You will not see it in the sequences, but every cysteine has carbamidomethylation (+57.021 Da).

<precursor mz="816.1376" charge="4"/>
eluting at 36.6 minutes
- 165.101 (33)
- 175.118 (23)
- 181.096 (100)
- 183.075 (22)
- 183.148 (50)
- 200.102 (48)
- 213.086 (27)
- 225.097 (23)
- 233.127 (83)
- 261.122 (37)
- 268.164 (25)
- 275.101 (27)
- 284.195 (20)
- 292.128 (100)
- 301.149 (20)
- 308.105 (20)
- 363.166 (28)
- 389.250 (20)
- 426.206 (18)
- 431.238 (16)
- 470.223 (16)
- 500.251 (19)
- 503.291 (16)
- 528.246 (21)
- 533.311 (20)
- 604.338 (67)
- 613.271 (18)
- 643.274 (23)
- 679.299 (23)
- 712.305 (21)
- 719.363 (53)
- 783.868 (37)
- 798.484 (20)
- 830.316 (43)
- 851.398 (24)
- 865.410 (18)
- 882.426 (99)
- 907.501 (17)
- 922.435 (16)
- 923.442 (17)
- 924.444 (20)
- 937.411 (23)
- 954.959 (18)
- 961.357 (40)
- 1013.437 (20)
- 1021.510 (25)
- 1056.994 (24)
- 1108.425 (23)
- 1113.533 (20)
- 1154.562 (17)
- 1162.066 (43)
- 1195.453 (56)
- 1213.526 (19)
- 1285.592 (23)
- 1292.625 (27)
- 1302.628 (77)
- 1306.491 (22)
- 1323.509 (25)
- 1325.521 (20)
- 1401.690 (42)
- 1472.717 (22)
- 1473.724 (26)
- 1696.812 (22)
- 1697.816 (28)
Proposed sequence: YQAQTSPYPLGMEVSHAVGSYIYDTNNKK
Estimated confidence: 99%
Mods: none
Molecular formula: C145H217N37O47S
Matched intensity: 43%
Bonds covered: 16 of 28
Protein match: Aminotransferase (Fjoh_2591, A5FGQ7)
Neutral mass: 3260.521 Da
Stretches of unproven order: Y1-Q2, T5-S6, P7-Y8, G11-V14, S15-H16, G19-I22, N27-K29
Peak identities: 389.250 -> y3+, 503.291 -> y4+, 604.338 -> y5+, 719.363 -> y6+, 882.426 -> y7+, 1302.628 -> y11+, 1401.690 -> y12+, 1472.717 -> y13+, 1696.812 -> y15+, 1056.994 -> y19++, 1113.533 -> y20++, 1162.066 -> y21++, 924.444 -> y25+++, 292.128 -> b2+, 363.166 -> b3+, 679.299 -> b6+, 865.410 -> y7-NH3+, 1285.592 -> y11-NH3+, 275.101 -> b2-NH3+, 268.164 -> int PLG, 301.149 -> int AQT, 528.246 -> int PLGME, 1473.724 -> y13+ M+1, 1697.816 -> y15+ M+1

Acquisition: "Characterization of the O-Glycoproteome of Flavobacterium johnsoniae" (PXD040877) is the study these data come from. The sample was prepared from Flavobacterium johnsoniae UW101. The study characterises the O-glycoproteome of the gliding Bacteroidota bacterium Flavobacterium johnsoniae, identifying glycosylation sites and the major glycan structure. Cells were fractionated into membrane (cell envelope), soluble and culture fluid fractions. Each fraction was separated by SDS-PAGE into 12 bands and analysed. Sample details: strain: UW101; material: soluble fraction; extract: SDS-PAGE gel bands, trypsin digest. Digestion was done with trypsin. Instrument for these spectra: Orbitrap Fusion Lumos.